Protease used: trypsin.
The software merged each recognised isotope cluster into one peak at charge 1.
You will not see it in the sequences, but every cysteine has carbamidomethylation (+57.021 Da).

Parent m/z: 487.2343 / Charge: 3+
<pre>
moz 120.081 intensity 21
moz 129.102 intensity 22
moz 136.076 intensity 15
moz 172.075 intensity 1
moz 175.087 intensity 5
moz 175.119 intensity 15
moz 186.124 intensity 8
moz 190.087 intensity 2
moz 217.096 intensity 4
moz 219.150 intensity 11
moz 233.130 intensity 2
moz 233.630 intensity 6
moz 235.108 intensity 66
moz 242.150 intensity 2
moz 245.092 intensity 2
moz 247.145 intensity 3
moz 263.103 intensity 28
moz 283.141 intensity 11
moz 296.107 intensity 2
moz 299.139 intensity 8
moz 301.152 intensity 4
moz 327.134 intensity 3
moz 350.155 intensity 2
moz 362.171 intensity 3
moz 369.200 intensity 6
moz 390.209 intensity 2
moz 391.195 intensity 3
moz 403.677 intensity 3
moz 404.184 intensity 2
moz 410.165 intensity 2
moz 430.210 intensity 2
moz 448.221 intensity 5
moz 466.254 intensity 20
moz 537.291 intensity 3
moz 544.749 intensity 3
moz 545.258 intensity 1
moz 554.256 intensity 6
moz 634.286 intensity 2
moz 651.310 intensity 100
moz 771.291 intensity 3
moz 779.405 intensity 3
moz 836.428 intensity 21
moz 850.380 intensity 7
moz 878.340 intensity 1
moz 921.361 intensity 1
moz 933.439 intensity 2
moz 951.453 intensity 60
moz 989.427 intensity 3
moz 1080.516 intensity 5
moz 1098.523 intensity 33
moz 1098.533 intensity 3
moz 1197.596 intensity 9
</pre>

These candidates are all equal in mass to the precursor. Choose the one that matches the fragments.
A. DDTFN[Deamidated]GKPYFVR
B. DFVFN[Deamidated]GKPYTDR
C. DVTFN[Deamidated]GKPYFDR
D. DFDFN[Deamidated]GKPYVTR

B

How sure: firm, 99%
Matched peaks: [(651.310, "y5"), (235.108, "a2"), (951.453, "y8"), (1098.523, "y9"), (263.103, "b2"), (120.081, "immonium F"), (836.428, "y7"), (175.119, "y1"), (136.076, "immonium Y"), (219.150, "internal FV-CO"), (1197.596, "y10"), (186.124, "internal GK"), (554.256, "y4"), (1080.516, "y9-H2O"), (448.221, "internal FN[Deamidated]GK"), (301.152, "internal N[Deamidated]GK"), (391.195, "y3"), (247.145, "internal FV"), (779.405, "y6"), (362.171, "b3"), (634.286, "y5-NH3"), (245.092, "b2-H2O"), (390.209, "y6 2+"), (933.439, "y8-H2O")]